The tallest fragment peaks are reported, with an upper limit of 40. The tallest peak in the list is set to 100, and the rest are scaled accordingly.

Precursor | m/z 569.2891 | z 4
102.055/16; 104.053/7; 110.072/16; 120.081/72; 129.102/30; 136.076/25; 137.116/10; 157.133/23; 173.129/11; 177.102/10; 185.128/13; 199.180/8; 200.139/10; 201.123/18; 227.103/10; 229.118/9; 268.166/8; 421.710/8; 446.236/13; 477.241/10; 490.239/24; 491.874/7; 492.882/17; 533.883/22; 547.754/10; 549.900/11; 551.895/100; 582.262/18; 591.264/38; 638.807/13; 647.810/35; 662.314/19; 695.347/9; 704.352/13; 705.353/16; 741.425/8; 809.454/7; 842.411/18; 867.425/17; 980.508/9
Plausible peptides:
- IKSDFFELLSN[Deamidated]HHLDSQSR (fairly high)
PTMs: deamidation on N11 | Calculated monoisotopic mass: 2273.1077 Da | Precursor mass error: +8.6 ppm | Matched intensity: 52% | From protein: Transcription elongation regulator 1 (TCERG1, O14776) | Residues whose order the peaks leave open: I1-E7, L14-D15, S16-R19
Labelled peaks:
ion	m/z
y4	477.241
y6	705.353
y7	842.411
y7++	421.710
y8++	490.239
y9++	547.754
y10++	591.264
y11++	647.810
y12++	704.352
b7	867.425
b8	980.508
y10-H2O++	582.262
y11-H2O++	638.807
y12-H2O++	695.347
int LS-CO	173.129
int LS	201.123
int LD	229.118
Imm-E	102.055
Imm-H	110.072
Imm-F	120.081

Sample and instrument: Biological source: Homo sapiens. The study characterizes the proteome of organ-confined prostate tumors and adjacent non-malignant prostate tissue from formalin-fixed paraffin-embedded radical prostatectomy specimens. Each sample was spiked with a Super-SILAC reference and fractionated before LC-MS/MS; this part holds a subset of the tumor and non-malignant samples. The sample: material: prostate tissue (FFPE radical prostatectomy); extract: whole cell protein extract, SAX fractionated; method: Super-SILAC spike-in reference, Q Exactive. Proteins were digested with trypsin. Fragmentation = HCD.